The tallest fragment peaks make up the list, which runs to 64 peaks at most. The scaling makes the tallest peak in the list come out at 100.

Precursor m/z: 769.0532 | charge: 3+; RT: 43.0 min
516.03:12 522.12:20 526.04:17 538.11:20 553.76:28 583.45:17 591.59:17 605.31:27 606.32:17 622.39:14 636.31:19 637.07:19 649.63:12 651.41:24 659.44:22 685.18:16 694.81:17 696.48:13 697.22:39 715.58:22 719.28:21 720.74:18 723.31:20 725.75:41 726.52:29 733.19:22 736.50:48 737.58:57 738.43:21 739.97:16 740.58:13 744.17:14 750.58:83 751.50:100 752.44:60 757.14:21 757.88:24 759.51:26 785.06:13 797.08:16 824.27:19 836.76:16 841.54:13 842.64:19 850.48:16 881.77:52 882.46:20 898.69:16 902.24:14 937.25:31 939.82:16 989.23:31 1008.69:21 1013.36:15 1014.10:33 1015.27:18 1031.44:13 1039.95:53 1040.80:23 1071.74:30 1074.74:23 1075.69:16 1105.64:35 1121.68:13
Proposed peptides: {"AGVTSQGLWHYPASITDTATTK": "strong, 90%"}
Chemical formula: C102H157N27O34 | Precursor error: -0.4 ppm | Bonds covered: 9 of 21 | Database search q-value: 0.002 | Measured neutral mass: 2304.138 Da | Cleavage: one end was not made by the enzyme | Order taken from the database: A1-V3, S5-Q6, G7-Y11, D17-K22
Interpreted peaks:
737.58  y7
1039.95  y19(2+)
881.77  y16(2+)
1105.64  y11
989.23  y18(2+)
1008.69  y10
738.43  y7 M+1
882.46  b9-H2O
636.31  y6
685.18  b13(2+)
850.48  y8
785.06  b15(2+)
649.63  b12(2+)

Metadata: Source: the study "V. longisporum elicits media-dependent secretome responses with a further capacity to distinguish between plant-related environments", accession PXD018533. Sample from Verticillium longisporum. Cleavage enzyme: trypsin. For these measurements the instrument was LTQ Orbitrap Velos and fragmentation was done by CID. Expect fragment mass errors of up to 0.5 m/z.